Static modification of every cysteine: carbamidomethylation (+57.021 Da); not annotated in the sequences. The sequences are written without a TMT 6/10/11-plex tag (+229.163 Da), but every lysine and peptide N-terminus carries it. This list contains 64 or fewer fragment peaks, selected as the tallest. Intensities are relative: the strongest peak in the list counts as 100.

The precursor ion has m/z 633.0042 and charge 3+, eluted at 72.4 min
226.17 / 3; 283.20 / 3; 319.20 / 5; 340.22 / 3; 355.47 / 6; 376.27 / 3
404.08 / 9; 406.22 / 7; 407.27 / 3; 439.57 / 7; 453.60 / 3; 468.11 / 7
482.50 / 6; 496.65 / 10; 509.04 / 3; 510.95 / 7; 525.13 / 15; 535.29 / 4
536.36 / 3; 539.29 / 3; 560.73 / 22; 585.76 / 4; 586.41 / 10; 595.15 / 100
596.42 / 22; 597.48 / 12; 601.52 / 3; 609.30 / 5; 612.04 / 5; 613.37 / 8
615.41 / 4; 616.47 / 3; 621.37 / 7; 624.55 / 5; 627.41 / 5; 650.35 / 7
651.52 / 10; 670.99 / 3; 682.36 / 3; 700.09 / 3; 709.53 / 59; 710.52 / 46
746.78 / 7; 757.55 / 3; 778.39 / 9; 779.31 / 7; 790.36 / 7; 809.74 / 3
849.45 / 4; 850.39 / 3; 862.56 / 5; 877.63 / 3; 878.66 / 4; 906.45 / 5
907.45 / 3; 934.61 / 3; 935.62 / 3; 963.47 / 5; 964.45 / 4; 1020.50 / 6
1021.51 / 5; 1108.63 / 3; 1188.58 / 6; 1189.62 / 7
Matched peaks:
y3 +GSR	319.20
y4 +S	406.22
y5 +E	535.29
y6 +D	650.35
y7 +Q	778.39
y8 +A	849.45
y9 +G	906.45
y10 +G	963.47
y11 +G	1020.50
y11(2+)	510.95
y13 +PA	1188.58
y13(2+)	595.15
y14(2+) +L	651.52
y16(2+) +LV	757.55
b4	596.42
b5 +L	709.53
b6(2+) +P	404.08
b7 +A	877.63
b8 +G	934.61
b9(2+) +G	496.65
b10(2+) +G	525.13
b11(2+) +A	560.73
b12(2+) +Q	624.55
y4 M+1	407.27
y8 M+1	850.39
y9 M+1	907.45
Sequence: GPLVLPAGGGAQDESGSR
Confidence: firm
PTMs: only the fixed ones; Formula: C77[13C]4H134N23[15N]O28; Matched intensity: 59%; Cleavages seen: 13 of 17; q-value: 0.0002; Taxon: Homo sapiens; Neutral mass: 1895.991 Da; Residues whose order the peaks leave open: G1-P2, L3-V4, G16-R18

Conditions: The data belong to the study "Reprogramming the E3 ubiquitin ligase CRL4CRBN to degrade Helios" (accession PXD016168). The sample derives from Homo sapiens. Sample details: run type: fraction series; strain: Jurkat; material: cells; health: T-cell acute lymphoblastic leukemia cell line; time: 4 hours; tmt channels: vehicle (DMSO) x3, ALV1 1 µM, ALV2 1 µM; fraction: 22. Peptides were generated by digestion with trypsin. Instrument used: Orbitrap Fusion Lumos. Fragmentation used: CID. MS2 resolution: low (0.5 m/z tolerance).